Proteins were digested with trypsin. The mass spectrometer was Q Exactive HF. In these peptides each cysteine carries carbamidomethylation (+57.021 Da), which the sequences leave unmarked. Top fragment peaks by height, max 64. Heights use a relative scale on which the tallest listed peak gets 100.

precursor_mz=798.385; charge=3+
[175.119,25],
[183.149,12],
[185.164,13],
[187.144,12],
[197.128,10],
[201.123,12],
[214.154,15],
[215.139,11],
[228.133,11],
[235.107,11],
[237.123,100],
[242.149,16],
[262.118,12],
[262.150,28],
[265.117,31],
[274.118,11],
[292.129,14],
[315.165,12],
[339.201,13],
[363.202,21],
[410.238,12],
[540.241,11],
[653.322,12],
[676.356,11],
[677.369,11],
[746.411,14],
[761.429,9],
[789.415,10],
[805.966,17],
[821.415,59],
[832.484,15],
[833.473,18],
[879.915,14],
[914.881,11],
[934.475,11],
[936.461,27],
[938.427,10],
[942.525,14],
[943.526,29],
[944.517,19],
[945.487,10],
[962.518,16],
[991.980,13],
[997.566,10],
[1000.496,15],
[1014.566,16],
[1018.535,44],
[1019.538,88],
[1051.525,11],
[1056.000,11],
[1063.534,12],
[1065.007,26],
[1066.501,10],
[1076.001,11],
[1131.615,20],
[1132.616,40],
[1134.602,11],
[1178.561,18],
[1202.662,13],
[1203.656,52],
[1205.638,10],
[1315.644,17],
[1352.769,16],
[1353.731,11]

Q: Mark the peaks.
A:
y1 175.119
a2 237.123
y2 262.150
b2 265.117
int. LNS 315.165
y4 540.241
y5 653.322
y7 821.415
y15++ 879.915
y16++ 936.461
y17-NH3++ 991.980
y17++ 1000.496
y18-H2O++ 1056.000
y9 1063.534
y18++ 1065.007
b18++ 1066.501
y10 1178.561
y11 1315.644

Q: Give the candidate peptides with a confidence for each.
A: TYEQLNSELHDELPALYDSR
How sure: 90%
Likely co-fragmented peptide: FSGVALGEACTIVIR, 2+, precursor 796.93. Ions: b2 235.107, b3 292.129, y6 761.429, y9 1018.535, y10 1131.615, y11 1202.662